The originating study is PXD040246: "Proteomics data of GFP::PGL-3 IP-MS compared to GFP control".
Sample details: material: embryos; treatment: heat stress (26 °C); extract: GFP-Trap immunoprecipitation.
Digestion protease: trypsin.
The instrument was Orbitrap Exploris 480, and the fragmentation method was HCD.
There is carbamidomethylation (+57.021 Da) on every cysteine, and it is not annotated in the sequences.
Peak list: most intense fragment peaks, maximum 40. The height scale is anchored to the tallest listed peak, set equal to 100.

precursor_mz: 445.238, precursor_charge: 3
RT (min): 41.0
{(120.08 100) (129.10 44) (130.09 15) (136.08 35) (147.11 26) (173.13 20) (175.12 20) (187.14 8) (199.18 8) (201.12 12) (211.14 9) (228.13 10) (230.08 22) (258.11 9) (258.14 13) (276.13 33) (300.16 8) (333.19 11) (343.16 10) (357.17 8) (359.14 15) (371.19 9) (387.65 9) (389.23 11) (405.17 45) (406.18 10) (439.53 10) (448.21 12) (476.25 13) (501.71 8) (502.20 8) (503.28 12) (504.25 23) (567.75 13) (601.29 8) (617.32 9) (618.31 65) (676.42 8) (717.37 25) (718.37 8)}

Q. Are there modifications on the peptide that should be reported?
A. No, none.

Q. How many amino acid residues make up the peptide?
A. It has 11 residues.

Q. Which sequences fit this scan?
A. FQEVLVDNLEK
Assignment confidence: 99%

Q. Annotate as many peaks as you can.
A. 120.08: F immonium, 129.10: y1-H2O, 130.09: y1-NH3, 147.11: y1, 228.13: NL internal, 230.08: DN internal, 258.11: QE internal, 258.14: y2-H2O, 276.13: b2, 343.16: DNL internal, 357.17: QEV internal, 389.23: y3, 405.17: b3, 476.25: a4, 503.28: y4, 504.25: b4, 601.29: y5-NH3, 617.32: b5, 618.31: y5, 717.37: y6

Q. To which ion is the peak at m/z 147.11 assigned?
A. Peak at m/z 147.11, assigned y1: the last residue (K), charge 1+.

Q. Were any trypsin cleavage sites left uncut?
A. Count: 0.